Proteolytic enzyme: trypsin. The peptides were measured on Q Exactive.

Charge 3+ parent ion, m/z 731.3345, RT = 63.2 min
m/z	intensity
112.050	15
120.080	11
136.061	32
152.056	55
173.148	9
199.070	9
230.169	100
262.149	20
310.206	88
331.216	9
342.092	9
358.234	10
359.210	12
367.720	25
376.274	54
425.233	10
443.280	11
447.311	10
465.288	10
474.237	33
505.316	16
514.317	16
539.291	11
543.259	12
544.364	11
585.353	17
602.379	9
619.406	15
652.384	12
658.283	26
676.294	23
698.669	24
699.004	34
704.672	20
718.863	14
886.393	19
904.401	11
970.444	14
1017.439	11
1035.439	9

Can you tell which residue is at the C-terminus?
Lysine, i.e. K.

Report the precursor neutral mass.
2190.982 Da, i.e. (m/z − 1.00728) × 3.

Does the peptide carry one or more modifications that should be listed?
Yes. Modification(s): a TMT 6/10/11-plex tag on the N-terminus, phosphorylation on S3 and a TMT 6/10/11-plex tag on K14.

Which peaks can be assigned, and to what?
  230.169 intact tag
  310.206 y3++
  376.274 y1
  699.004 precursor-H3PO4+++ M+1
  474.237 b2
  658.283 b4-H3PO4
  367.720 y4++
  698.669 precursor-H3PO4+++
  886.393 b6-H3PO4
  619.406 y3
  718.863 y10++
  543.259 b3-H3PO4
  359.210 b1
  539.291 y7++
  1017.439 b7-H3PO4
  425.233 y5++
  602.379 y3-NH3
  331.216 a1

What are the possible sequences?
(tmt)-EDS(ph)DVEMVEDDSRK(tmt), probability 0.99

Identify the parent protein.
DNA mismatch repair protein Mlh1 (MLH1, P40692), residues 475 to 488.

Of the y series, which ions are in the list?
y1, y3, y4, y5, y7 and y10.

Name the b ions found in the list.
b1 and b2.